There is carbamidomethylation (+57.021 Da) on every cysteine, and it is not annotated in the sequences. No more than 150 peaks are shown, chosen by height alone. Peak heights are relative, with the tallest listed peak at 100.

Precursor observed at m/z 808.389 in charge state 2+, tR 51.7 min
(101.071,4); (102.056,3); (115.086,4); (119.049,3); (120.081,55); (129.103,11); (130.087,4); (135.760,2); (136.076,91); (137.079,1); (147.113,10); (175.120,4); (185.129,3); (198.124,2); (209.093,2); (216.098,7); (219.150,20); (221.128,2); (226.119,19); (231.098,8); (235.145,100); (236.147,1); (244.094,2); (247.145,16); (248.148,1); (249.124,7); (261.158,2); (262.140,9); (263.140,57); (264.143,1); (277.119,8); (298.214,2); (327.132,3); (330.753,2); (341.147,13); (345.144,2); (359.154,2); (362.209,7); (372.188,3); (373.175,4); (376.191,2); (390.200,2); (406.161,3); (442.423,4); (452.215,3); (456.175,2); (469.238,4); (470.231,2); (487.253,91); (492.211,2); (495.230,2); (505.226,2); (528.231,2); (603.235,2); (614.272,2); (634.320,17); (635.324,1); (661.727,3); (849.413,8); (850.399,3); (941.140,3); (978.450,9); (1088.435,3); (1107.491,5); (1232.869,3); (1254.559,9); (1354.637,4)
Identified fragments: 147.113 [y1 +K], 262.140 [y2 +D], 390.200 [y3 +Q], 487.253 [y4 +P], 634.320 [y5 +F], 849.413 [y7 +SQ], 978.450 [y8 +E], 1107.491 [y9 +E], 1254.559 [y10 +F], 263.140 [b2 +YV], 362.209 [b3 +V], 1354.637 [b11], 129.103 [y1-H2O], 130.087 [y1-NH3], 372.188 [y3-H2O], 373.175 [y3-NH3], 469.238 [y4-H2O], 470.231 [y4-NH3], 235.145 [a2], 198.124 [int(PQ-CO)], 216.098 [int(SQ)], 219.150 [int(VF-CO)], 226.119 [int(PQ)], 244.094 [int(QD)], 247.145 [int(VF)], 249.124 [int(FE-CO)], 277.119 [int(FE)], 341.147 [int(PQD)], 406.161 [int(FEE)], 492.211 [int(ESQF)], 101.071 [imm. Q], 102.056 [imm. E], 120.081 [imm. F], 136.076 [imm. Y], 137.079 [imm. Y 13C], 236.147 [a2 13C], 248.148 [int(VF) 13C], 264.143 [b2 13C], 635.324 [y5 13C]
Matches: {"YVVFEESQFPQDK": 0.99}
Modifications: none | Theoretical neutral mass: 1614.7566 Da | Intensity explained: 89% | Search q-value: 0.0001 | Precursor neutral mass: 1614.763 Da | Order taken from the database: Y1-V2, S7-Q8

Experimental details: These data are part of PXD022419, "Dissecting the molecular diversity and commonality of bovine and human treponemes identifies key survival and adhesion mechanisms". Sample details: organism: Treponema sp. T19; material: cell pellet. Cleavage enzyme: trypsin. Source instrument: Q Exactive.